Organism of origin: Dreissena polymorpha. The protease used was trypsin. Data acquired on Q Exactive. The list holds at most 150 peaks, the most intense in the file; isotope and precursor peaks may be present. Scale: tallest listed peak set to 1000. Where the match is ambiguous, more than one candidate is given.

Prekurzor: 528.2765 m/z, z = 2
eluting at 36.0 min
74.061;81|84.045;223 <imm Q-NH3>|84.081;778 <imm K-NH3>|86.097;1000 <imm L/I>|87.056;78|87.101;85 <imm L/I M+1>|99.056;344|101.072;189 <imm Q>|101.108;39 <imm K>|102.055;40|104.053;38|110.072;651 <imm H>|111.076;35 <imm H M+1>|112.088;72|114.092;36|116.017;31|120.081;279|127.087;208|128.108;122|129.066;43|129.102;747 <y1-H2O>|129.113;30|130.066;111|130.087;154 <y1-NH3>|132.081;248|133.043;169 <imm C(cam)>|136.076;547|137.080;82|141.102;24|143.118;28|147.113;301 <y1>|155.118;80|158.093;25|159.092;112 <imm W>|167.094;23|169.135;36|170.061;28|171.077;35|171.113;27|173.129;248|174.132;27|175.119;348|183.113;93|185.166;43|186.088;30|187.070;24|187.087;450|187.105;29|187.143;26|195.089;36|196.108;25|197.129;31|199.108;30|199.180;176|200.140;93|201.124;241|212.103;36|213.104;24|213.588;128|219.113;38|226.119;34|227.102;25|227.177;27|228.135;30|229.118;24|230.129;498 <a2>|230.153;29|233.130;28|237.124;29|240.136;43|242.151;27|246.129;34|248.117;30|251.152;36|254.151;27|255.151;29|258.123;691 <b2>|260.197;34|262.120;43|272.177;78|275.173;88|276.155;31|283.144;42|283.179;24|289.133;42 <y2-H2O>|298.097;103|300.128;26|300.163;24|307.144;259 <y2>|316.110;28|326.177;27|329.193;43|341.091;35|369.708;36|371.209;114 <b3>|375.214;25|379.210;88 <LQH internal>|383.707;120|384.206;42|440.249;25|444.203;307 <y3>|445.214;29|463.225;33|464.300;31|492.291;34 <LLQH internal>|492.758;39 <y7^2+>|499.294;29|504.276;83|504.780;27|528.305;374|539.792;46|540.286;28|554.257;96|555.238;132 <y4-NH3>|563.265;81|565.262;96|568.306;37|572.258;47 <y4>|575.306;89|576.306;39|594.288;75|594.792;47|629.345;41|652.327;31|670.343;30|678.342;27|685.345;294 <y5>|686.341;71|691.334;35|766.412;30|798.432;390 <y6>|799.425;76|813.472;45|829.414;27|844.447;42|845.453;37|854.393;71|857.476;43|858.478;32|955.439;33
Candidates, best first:
* AWLLQHC[Carbamidomethyl]K: very strong
Calculated monoisotopic mass: 1054.5382 Da; Mass error: +0.2 ppm; Cleavages seen: 7 of 7; Protein: Glucose-6-phosphate isomerase (DPMN_173383, A0A9D4E2K9); Location: 231-238; Neutral mass: 1054.538 Da